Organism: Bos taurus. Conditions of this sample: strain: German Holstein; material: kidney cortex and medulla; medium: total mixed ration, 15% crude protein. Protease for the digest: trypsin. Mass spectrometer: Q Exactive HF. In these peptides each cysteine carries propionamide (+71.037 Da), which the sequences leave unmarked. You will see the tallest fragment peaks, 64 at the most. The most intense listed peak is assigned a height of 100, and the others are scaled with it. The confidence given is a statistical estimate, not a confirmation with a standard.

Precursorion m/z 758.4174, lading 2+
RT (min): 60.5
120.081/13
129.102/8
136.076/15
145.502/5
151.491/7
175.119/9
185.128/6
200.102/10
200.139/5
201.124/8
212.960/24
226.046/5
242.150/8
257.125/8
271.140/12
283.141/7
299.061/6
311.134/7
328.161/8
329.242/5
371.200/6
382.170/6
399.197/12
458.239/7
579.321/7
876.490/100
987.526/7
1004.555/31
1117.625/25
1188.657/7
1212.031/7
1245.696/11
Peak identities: 136.076 is Y immonium, 175.119 is y1, 185.128 is int. AL, 200.102 is int. AQ, 201.124 is int. SL, 242.150 is int. LQ, 257.125 is int. AQG, 271.140 is b3, 311.134 is b4-NH3, 328.161 is b4, 371.200 is a5, 382.170 is b5-NH3, 399.197 is b5, 579.321 is y4, 876.490 is y7, 987.526 is y8-NH3, 1004.555 is y8, 1117.625 is y9, 1188.657 is y10, 1245.696 is y11
Suggested sequence: AAQGALQPSLYQIR
Confidence: firm
Modified residues: none
Formula: C67H110N20O20
Error: -0.2 ppm
Share of listed intensity explained: 76%
Bond coverage: 7 of 13
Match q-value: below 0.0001
Protein: FLII actin remodeling protein (FLII, A0AAA9TV36)
Position in protein: 1034-1047
Order not fixed by the main ion series: A1-Q3, P8-L10, Y11-I13